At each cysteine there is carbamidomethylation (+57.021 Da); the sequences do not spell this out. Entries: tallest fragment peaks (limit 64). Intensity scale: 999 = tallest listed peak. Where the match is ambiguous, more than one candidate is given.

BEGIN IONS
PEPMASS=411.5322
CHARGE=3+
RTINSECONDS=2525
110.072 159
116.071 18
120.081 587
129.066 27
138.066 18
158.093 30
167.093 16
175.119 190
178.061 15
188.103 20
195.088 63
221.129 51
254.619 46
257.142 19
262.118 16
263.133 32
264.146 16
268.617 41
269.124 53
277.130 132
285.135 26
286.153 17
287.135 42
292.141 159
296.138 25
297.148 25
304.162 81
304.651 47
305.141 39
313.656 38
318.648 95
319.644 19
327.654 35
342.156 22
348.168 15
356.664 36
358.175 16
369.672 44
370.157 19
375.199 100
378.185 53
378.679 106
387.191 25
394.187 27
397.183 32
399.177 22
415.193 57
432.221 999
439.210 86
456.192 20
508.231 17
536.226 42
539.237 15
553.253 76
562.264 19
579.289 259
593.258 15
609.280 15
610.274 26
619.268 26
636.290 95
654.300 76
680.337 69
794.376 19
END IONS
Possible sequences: {"PGHFNTFGAER": 0.99}
Mods: none | Elemental formula: C55H77N17O16 | Calculated mass: 1231.5734 Da | Precursor mass error: +1.1 ppm | Backbone bonds with an ion: 8 of 10 | Protein match: Acyl-coenzyme A thioesterase MBLAC2 (MBLAC2, Q68D91) | Organism: Homo sapiens | Residues whose order the peaks leave open: P1-H3
Fragment annotation: [(432.221, "y4+"), (120.081, "imm(F)"), (579.289, "y5+"), (175.119, "y1+"), (292.141, "b3+"), (110.072, "imm(H)"), (277.130, "b5++"), (375.199, "y3+"), (636.290, "b6-H2O+"), (318.648, "b6-H2O++"), (439.210, "b4+"), (304.162, "y2+"), (654.300, "b6+"), (553.253, "b5+"), (680.337, "y6+"), (195.088, "int. GH"), (415.193, "y4-NH3+"), (536.226, "b5-NH3+"), (287.135, "y2-NH3+"), (268.617, "b5-NH3++"), (327.654, "b6++"), (158.093, "y1-NH3+"), (129.066, "int. GA"), (285.135, "int. HF"), (342.156, "int. GHF"), (399.177, "int. HFN"), (188.103, "y3++"), (257.142, "int. HF-CO"), (794.376, "y7+"), (562.264, "y5-NH3+"), (286.153, "y2-H2O+"), (262.118, "int. FN"), (167.093, "int. GH-CO"), (264.146, "a3+"), (358.175, "y3-NH3+")]

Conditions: The sample under study is from Homo sapiens. These are HCD spectra.